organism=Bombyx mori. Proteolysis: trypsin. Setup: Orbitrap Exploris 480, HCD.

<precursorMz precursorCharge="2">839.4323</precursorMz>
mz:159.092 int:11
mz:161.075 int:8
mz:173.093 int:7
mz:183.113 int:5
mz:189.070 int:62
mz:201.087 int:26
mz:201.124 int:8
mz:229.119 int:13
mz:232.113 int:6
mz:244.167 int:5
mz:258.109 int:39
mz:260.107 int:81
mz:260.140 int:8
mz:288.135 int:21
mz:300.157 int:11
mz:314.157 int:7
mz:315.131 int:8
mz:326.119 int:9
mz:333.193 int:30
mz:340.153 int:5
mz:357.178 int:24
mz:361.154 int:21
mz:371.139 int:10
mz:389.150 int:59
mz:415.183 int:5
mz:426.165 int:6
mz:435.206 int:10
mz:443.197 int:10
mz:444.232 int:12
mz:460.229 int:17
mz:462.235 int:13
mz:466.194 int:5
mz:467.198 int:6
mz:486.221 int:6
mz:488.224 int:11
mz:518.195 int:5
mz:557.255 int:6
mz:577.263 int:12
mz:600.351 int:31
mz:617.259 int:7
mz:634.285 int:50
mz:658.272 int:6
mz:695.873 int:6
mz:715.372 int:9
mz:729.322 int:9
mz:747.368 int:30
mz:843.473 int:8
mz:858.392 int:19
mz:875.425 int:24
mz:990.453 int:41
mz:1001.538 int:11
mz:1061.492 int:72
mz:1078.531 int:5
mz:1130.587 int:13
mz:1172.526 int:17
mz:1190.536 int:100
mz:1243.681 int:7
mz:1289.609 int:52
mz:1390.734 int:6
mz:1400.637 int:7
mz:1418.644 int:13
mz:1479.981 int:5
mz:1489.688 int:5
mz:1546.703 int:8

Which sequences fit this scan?
TWFLESAKDPSAVAR [99%]

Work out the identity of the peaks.
| m/z | ion |
|---|---|
| 600.351 | y6 |
| 715.372 | y7 |
| 843.473 | y8 |
| 1001.538 | y10 |
| 1130.587 | y11 |
| 1243.681 | y12 |
| 1390.734 | y13 |
| 695.873 | y13(2+) |
| 288.135 | b2 |
| 435.206 | b3 |
| 1078.531 | b9 |
| 1061.492 | b9-NH3 |
| 260.140 | a2 |
| 159.092 | immonium W |
Likely interfering peptide: MGAEVEADQLGDEWK, 2+, precursor 839.38. Ions: b2 189.070, b3 260.107, y2 333.193, b4 389.150, y3 462.235, y4 577.263, b6 617.259, y5 634.285, y6 747.368, y7 875.425, y8 990.453, y10 1190.536, y11 1289.609, y12 1418.644, y13 1489.688, y14 1546.703